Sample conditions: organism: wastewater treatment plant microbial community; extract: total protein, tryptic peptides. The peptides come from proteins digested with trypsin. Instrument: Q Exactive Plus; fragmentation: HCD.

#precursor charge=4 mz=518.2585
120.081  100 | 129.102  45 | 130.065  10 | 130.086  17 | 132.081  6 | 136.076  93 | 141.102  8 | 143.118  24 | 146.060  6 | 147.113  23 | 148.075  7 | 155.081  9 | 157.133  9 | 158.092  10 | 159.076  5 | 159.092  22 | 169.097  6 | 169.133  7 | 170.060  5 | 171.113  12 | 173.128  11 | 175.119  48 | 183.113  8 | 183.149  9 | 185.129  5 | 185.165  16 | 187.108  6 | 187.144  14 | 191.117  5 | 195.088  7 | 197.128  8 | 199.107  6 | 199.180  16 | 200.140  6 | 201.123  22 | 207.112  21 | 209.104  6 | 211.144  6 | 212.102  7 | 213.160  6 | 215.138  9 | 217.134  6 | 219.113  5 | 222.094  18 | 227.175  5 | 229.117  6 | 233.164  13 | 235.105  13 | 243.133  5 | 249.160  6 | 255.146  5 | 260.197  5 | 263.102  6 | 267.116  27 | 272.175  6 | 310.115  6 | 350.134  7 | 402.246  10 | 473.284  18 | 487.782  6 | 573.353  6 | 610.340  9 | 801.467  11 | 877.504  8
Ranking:
1. MYTLGHDFMPPGIHAGGLR: very likely, 90%
Mods: none
Mass error: +3.6 ppm
Intensity explained: 38%
Bond coverage: 6 of 18
Measured neutral mass: 2069.005 Da
Order not fixed by the main ion series: M1-M9, P11-I13, G16-L18
Peak annotations:
  120.081 F immonium
  136.076 Y immonium
  158.092 y1-NH3
  175.119 y1
  267.116 a2
  310.115 int. GHD
  402.246 y4
  473.284 y5
  487.782 y10(2+)
  610.340 y6
  877.504 y9